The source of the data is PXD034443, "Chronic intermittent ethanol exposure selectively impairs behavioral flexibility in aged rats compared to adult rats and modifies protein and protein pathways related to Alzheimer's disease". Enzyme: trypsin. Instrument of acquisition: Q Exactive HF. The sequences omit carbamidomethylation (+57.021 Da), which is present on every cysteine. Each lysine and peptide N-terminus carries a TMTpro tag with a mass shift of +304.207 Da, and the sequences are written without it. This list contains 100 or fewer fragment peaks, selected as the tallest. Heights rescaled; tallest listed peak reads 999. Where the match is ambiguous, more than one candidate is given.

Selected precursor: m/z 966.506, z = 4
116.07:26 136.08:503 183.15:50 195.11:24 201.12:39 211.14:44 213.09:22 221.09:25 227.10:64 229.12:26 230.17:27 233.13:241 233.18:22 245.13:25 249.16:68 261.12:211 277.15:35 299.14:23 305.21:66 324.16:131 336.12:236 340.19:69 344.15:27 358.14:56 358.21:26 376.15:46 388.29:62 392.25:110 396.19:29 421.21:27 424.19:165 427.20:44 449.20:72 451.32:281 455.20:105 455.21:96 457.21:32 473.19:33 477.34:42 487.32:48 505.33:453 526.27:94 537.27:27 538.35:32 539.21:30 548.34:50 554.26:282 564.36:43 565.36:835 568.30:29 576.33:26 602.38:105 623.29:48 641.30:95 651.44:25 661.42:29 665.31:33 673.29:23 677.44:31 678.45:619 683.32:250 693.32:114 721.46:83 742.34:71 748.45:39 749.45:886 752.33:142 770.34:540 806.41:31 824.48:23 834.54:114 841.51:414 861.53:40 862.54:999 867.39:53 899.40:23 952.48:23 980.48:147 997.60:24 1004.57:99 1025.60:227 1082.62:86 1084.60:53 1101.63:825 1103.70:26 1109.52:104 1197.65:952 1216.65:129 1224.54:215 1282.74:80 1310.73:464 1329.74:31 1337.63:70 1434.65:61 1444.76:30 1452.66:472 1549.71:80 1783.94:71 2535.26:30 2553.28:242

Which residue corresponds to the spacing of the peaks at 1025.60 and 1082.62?
Observed 57.02, residue mass 57.02, matched to glycine (G).

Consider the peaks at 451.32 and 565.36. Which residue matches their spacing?
Observed difference: 114.04. Matching residue: asparagine (N). Residue mass: 114.04.

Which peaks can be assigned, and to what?
451.32,y1
565.36,y2
678.45,y3
841.51,y4
1004.57,y5
1101.63,y6
1216.65,y7
1329.74,y8
1444.76,y9
1783.94,y12
2553.28,y19
392.25,b1
505.33,b2
602.38,b3
749.45,b4
862.54,b5
1025.60,b6
1082.62,b7
1197.65,b8
1310.73,b9
548.34,y2-NH3
661.42,y3-NH3
824.48,y4-NH3
1084.60,y6-NH3
2535.26,y19-H2O
487.32,b2-H2O
477.34,a2
721.46,a4
834.54,a5
997.60,a6
1282.74,a9
183.15,internal LP-CO
195.11,internal PP
201.12,internal DI-CO
211.14,internal LP
213.09,internal DP
221.09,internal YG
227.10,internal PE
229.12,internal DI
233.13,internal PY-CO
245.13,internal PF
249.16,internal IY-CO
261.12,internal PY
277.15,internal IY
324.16,internal PPE
336.12,internal YGD
340.19,internal EPL
344.15,internal DLD
358.14,internal PEM
358.21,internal LPF
376.15,internal DPY
424.19,internal PYY
449.20,internal IYGD
455.20,internal PPEM
455.21,internal PLED
457.21,internal PEMV
473.19,internal EDLD
537.27,internal PYYI
539.21,internal DPYY
554.26,internal YYIN
568.30,internal PLEDL
641.30,internal PPEMVS
673.29,internal PEMVSE
683.32,internal PLEDLD
693.32,internal PFIYGD
136.08,Y immonium
305.21,tag ion

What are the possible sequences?
SLPFIYGDIPPEMVSEPLEDLDPYYINK [0.99]

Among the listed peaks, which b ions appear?
b1, b2, b3, b4, b5, b6, b7, b8 and b9.